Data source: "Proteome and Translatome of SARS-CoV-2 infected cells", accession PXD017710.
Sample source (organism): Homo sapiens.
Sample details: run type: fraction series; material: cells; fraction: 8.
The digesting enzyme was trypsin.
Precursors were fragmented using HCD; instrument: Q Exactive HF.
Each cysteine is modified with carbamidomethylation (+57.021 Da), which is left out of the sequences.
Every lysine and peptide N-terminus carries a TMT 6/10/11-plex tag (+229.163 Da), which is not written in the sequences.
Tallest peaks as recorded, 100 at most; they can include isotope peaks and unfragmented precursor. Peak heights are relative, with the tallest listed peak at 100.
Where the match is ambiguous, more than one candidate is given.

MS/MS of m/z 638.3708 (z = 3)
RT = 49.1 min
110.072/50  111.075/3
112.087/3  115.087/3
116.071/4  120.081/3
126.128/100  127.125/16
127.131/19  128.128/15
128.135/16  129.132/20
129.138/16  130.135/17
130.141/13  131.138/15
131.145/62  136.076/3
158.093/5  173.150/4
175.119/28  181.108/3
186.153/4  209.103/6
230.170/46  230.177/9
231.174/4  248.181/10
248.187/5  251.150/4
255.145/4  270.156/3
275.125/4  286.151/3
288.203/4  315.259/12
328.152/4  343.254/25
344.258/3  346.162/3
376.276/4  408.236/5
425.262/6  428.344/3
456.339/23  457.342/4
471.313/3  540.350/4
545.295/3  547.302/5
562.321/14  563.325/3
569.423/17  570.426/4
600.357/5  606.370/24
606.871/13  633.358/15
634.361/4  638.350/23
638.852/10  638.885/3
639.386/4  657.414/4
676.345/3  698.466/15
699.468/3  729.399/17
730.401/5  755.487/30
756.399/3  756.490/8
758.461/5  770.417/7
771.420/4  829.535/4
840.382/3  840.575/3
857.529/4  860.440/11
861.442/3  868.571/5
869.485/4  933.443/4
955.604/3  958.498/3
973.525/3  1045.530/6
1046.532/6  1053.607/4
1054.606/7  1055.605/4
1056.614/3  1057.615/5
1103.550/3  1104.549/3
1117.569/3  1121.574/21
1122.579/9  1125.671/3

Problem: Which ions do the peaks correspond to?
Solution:
- immonium H, 110.072
- immonium H iso1, 111.075
- immonium R-NH3, 112.087
- tag reporter, 126.128
- tag reporter, 127.125
- tag reporter, 127.131
- tag reporter, 128.128
- tag reporter, 128.135
- tag reporter, 129.132
- tag reporter, 129.138
- tag reporter, 130.135
- tag reporter, 130.141
- tag reporter, 131.138
- tag reporter, 131.145
- y1-NH3, 158.093
- y1, 175.119
- HA-CO internal, 181.108
- HA internal, 209.103
- whole tag, 230.170
- whole tag iso1, 231.174
- HL internal, 251.150
- HH internal, 275.125
- y2, 288.203
- a1, 315.259
- b1, 343.254
- b1 iso1, 344.258
- HAH internal, 346.162
- y3-NH3, 408.236
- y3, 425.262
- a2, 428.344
- b2, 456.339
- b2 iso1, 457.342
- y4-NH3, 545.295
- y4, 562.321
- y4 iso1, 563.325
- b3, 569.423
- b3 iso1, 570.426
- y5, 633.358
- y5 iso1, 634.361
- b4, 698.466
- b4 iso1, 699.468
- b5, 755.487
- b5 iso1, 756.490
- y6, 770.417
- y6 iso1, 771.420
- a6, 840.575
- b6, 868.571
- b7, 955.604
- y8, 958.498
- y9, 1045.530
- y9 iso1, 1046.532
- b9-H2O, 1125.671

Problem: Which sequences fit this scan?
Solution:
  LLLEGISSTHAHHLR, probability 99%

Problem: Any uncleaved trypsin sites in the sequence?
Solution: Zero.

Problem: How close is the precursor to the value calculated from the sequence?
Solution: The error is +3.1 ppm, given a calculated m/z of 638.3688.

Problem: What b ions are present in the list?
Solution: b1, b2, b3, b4, b5, b6 and b7.

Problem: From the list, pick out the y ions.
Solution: y1, y2, y3, y4, y5, y6, y8 and y9.